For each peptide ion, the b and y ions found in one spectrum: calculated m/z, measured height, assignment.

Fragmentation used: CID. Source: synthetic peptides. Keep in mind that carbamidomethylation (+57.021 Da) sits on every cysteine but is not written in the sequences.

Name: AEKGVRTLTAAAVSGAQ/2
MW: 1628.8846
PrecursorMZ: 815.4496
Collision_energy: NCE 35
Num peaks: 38
275.135 20 y3
329.182 10 b3
362.167 192 y4
386.203 41 b4
428.256 8 b8^2
461.235 85 y5
485.272 40 b5
514.298 27 b10^2
532.273 92 y6
549.817 54 b11^2
573.317 8 y12^2
585.336 133 b12^2
603.310 62 y7
634.870 144 b13^2
641.373 59 b6
651.362 7 y14^2
674.347 48 y8
678.386 216 b14^2
706.896 163 b15^2
715.410 185 y15^2
742.415 999 b16^2
742.421 999 b7
775.394 41 y9
855.505 131 b8
888.479 8 y10
956.552 75 b9
989.526 9 y11
1027.589 253 b10
1098.627 335 b11
1145.627 53 y12
1169.664 319 b12
1244.696 12 y13
1268.732 716 b13
1301.717 76 y14
1355.764 57 b14
1412.786 39 b15
1429.812 3 y15
1483.823 84 b16

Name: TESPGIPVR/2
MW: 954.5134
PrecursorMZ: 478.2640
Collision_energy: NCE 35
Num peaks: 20
175.119 10 y1
231.098 530 b2
242.666 10 y4^2
271.176 1 y5^2
274.187 7 y2
318.130 344 b3
319.703 135 y6^2
363.219 558 y7^2
371.240 505 y3
415.182 12 b4
427.740 6 y8^2
472.204 1 b5
484.324 44 y4
541.346 63 y5
585.288 287 b6
638.398 700 y6
682.341 2 b7
725.430 999 y7
781.409 11 b8
854.473 2 y8

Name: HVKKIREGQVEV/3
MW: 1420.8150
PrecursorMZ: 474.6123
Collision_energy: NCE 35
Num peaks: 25
183.118 58 b3^2
237.135 71 b2
247.129 37 y2
247.166 37 b4^2
346.197 11 y3
365.230 11 b3
381.758 29 b6^2
408.714 5 y7^2
446.280 25 b7^2
465.256 124 y8^2
474.791 8 b8^2
493.325 2 b4
529.304 12 y9^2
531.277 4 y5
538.820 90 b9^2
588.354 479 b10^2
593.351 58 y10^2
606.409 2 b5
642.885 42 y11^2
652.875 999 b11^2
660.320 3 y6
762.510 1 b6
816.421 2 y7
929.505 1 y8
948.574 1 b8

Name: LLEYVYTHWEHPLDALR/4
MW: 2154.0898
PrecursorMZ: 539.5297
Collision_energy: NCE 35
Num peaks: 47
175.119 3 y1
180.124 1 y3^2
227.175 58 b2
288.203 2 y2
294.179 2 y5^2
317.507 1 y8^3
342.706 26 y6^2
356.218 15 b3
359.240 5 y3
411.235 4 y7^2
425.219 6 y10^3
458.902 10 y11^3
474.267 12 y4
475.756 8 y8^2
491.238 4 b11^3
510.263 4 b8^2
513.256 35 y12^3
519.281 10 b4
523.589 8 b12^3
546.279 7 y13^3
561.284 3 b13^3
568.796 12 y9^2
587.351 3 y5
600.634 179 y14^3
603.303 1 b9^2
618.350 4 b5
623.305 7 b15^3
637.325 10 y10^2
643.648 999 y15^3
661.000 2 b16^3
681.343 154 y16^3
684.404 13 y6
687.849 9 y11^2
736.354 14 b11^2
769.381 20 y12^2
781.413 2 b6
784.880 1 b12^2
818.915 16 y13^2
821.463 3 y7
841.422 1 b13^2
882.461 1 b7
900.447 4 y14^2
950.505 1 y8
964.968 1 y15^2
1021.510 1 y16^2
1136.585 1 y9
1334.642 1 b10

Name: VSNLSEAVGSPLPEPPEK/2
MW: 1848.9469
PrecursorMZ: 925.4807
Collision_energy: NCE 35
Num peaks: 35
276.155 1 y2
301.151 8 b3
373.208 37 y3
414.235 24 b4
470.261 480 y4
497.266 3 y9^2
501.267 18 b5
575.311 2 y11^2
599.304 14 y5
630.309 32 b6
675.351 1 y13^2
696.356 373 y6
701.346 78 b7
800.415 242 b8
809.440 20 y7
832.430 24 y16^2
857.436 86 b9
875.947 5 y17^2
906.493 461 y8
944.468 86 b10
993.525 253 y9
1041.521 4 b11
1050.547 999 y10
1149.615 251 y11
1154.605 214 b12
1220.652 190 y12
1251.658 9 b13
1349.695 98 y13
1380.701 441 b14
1436.727 145 y14
1477.753 13 b15
1549.811 12 y15
1574.806 2 b16
1663.854 2 y16
1703.849 20 b17

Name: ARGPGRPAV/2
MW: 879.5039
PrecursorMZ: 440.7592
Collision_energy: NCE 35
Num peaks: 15
189.123 18 y2
220.124 1 b5^2
228.146 255 b2
250.153 5 y5^2
285.167 69 b3
286.176 250 y3
298.175 724 b6^2
327.190 68 y7^2
346.701 38 b7^2
382.220 247 b4
405.241 68 y8^2
499.299 55 y5
595.342 112 b6
596.352 241 y6
653.373 999 y7

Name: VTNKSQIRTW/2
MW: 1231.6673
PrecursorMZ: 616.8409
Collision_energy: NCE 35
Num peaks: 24
201.123 25 b2
205.097 14 y1
306.145 57 y2
315.166 23 b3
352.198 1 y5^2
386.222 1 b7^2
443.261 78 b4
459.761 110 y7^2
462.246 249 y3
464.272 102 b8^2
514.796 92 b9^2
516.783 460 y8^2
530.293 56 b5
567.307 367 y9^2
575.330 190 y4
658.352 38 b6
703.389 249 y5
771.436 70 b7
790.421 999 y6
918.516 121 y7
927.537 65 b8
1028.585 7 b9
1032.558 106 y8
1133.606 6 y9

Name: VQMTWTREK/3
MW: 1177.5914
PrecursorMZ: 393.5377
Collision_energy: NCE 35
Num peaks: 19
147.113 5 y1
216.632 1 y3^2
228.134 94 b2
267.156 3 y4^2
276.155 2 y2
359.175 7 b3
360.195 21 y5^2
410.719 50 y6^2
432.257 3 y3
460.222 3 b4
476.239 999 y7^2
516.750 9 b8^2
533.304 13 y4
540.269 367 y8^2
646.302 1 b5
719.383 8 y5
820.431 2 y6
903.451 1 b7
951.472 1 y7

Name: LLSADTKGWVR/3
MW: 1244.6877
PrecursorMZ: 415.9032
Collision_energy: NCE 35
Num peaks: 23
175.119 5 y1
227.175 96 b2
259.148 2 y4^2
274.187 7 y2
314.207 6 b3
323.195 3 y5^2
365.211 3 b7^2
373.719 187 y6^2
385.245 2 b4
431.233 9 y7^2
460.267 3 y3
466.751 21 y8^2
500.271 31 b5
510.267 999 y9^2
517.288 12 y4
566.809 54 y10^2
601.319 2 b6
645.383 2 y5
729.414 1 b7
746.431 1 y6
786.436 1 b8
861.458 1 y7
932.495 1 y8

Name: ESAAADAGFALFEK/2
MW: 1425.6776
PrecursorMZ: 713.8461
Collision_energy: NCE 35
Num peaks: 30
217.082 3 b2
276.155 59 y2
288.119 40 b3
359.156 50 b4
406.221 6 y7^2
423.224 323 y3
430.193 69 b5
499.253 14 y9^2
534.772 18 y10^2
536.308 174 y4
545.220 74 b6
570.290 77 y11^2
605.809 62 y12^2
607.345 277 y5
616.257 101 b7
649.325 25 y13^2
673.279 201 b8
754.413 170 y6
811.435 671 y7
820.347 54 b9
882.472 496 y8
891.384 59 b10
997.499 999 y9
1004.468 159 b11
1068.536 577 y10
1139.573 334 y11
1151.537 62 b12
1210.610 52 y12
1280.579 38 b13
1297.642 3 y13

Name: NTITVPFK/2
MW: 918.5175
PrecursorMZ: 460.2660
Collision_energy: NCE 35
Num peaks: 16
147.113 3 y1
216.098 412 b2
294.181 8 y2
296.179 1 y5^2
329.182 243 b3
352.721 28 y6^2
391.234 132 y3
403.245 51 y7^2
430.230 57 b4
490.302 78 y4
529.298 21 b5
591.350 822 y5
626.351 4 b6
704.434 999 y6
773.419 6 b7
805.482 7 y7

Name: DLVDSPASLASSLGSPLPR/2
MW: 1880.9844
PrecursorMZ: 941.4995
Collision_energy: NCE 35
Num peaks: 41
272.172 131 y2
328.187 45 b3
385.256 23 y3
443.214 39 b4
457.259 17 y9^2
482.309 652 y4
530.246 147 b5
549.319 9 y11^2
569.341 836 y5
626.362 999 y6
627.298 388 b6
628.354 58 y13^2
676.880 102 y14^2
698.336 82 b7
720.396 47 y15^2
739.446 337 y7
777.910 33 y16^2
785.368 109 b8
826.478 416 y8
827.444 344 y17^2
883.986 31 y18^2
898.452 333 b9
913.510 829 y9
969.489 306 b10
984.547 805 y10
1056.521 156 b11
1097.631 241 y11
1143.553 227 b12
1184.663 243 y12
1255.700 63 y13
1256.637 320 b13
1313.658 362 b14
1352.753 627 y14
1400.690 338 b15
1439.785 144 y15
1497.743 6 b16
1554.812 105 y16
1610.827 217 b17
1653.881 12 y17
1707.880 14 b18
1766.965 1 y18

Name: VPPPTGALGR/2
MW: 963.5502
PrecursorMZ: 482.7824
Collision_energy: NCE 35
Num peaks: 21
175.119 7 y1
197.128 187 b2
232.140 2 y2
237.145 1 y5^2
287.669 3 y6^2
294.181 24 b3
336.195 15 y7^2
345.224 9 y3
384.722 948 y8^2
391.234 6 b4
416.262 3 y4
433.248 956 y9^2
473.283 239 y5
549.303 3 b6
574.331 25 y6
620.340 3 b7
671.383 76 y7
733.424 16 b8
768.436 999 y8
790.446 4 b9
865.489 11 y9

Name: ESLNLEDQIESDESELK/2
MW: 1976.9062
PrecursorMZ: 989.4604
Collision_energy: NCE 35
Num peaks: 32
330.166 8 b3
389.239 29 y3
444.209 35 b4
476.271 130 y4
525.253 1 y9^2
557.293 79 b5
589.283 5 y10^2
605.314 127 y5
686.336 78 b6
720.341 193 y6
767.860 40 y13^2
801.362 100 b7
807.373 702 y7
824.881 26 y14^2
924.939 9 y16^2
929.421 90 b8
936.416 999 y8
1042.505 137 b9
1049.500 415 y9
1171.548 105 b10
1177.558 202 y10
1258.580 44 b11
1292.585 517 y11
1373.607 37 b12
1421.628 383 y12
1502.649 37 b13
1534.712 87 y13
1589.681 8 b14
1648.755 28 y14
1718.724 20 b15
1761.839 1 y15
1831.808 11 b16